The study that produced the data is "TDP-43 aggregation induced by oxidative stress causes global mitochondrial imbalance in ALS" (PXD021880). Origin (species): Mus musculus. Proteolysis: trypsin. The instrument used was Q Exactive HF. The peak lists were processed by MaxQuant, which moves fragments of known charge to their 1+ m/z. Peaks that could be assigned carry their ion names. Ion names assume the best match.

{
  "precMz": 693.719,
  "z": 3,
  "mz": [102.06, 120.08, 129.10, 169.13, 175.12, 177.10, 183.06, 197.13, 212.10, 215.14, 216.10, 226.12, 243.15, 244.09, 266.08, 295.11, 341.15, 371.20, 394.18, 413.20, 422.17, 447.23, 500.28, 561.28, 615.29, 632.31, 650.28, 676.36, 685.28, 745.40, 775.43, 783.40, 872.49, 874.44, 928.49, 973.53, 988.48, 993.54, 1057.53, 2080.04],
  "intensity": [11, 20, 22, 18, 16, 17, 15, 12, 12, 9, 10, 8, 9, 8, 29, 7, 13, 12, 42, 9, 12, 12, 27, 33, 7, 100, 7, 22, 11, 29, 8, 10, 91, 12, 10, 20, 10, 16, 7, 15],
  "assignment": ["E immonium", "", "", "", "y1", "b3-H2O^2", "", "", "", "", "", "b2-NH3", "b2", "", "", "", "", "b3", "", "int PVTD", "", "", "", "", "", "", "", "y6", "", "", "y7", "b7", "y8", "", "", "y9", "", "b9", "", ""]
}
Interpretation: NKQPVTDPLLTPVETASIR
Certainty: 0.99
Alternatives: none found
PTMs: none
Formula: C91H155N25O30
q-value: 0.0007
Protein: U3 small nucleolar RNA-associated protein 14 homolog B (Utp14b, Q6EJB6)
Residues: 194-212
Taxon: Mus musculus
Measured neutral mass: 2078.135 Da